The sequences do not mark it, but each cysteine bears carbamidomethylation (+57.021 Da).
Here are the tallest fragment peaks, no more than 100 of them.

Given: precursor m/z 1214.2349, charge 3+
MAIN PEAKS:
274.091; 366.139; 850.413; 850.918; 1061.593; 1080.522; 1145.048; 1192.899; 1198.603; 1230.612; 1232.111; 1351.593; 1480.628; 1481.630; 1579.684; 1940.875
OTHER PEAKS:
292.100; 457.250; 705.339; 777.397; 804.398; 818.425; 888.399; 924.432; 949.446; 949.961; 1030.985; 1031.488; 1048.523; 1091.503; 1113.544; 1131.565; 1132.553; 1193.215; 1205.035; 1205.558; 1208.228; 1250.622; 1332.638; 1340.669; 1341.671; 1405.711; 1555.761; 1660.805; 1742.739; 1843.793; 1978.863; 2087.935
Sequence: KLCM(+15.99)AALKHQ(+0.98)PQEFPTYVEPTNDEICEAFR at M+1
Match confidence: 0.90
Mods: oxidation on M4 and deamidation on Q10
Share of listed intensity explained: 50%
Bonds covered: 10 of 29
Ion assignments: 804.398 b7; 850.413 b14^2; 850.918 b14^2 13C; 924.432 y7; 949.446 b16^2; 1030.985 b17^2; 1031.488 b17^2 13C; 1080.522 b18^2; 1145.048 b19^2; 1198.603 b10; 1208.228 prec-NH3^3; 1351.593 y11; 1405.711 b12-H2O; 1480.628 y12; 1481.630 y12 13C; 1579.684 y13; 1742.739 y14; 1843.793 y15; 1940.875 y16; 2087.935 y17

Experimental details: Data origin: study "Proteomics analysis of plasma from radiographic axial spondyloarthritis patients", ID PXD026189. The biological source of the sample is Homo sapiens. Protease: trypsin. The instrument was Q Exactive HF.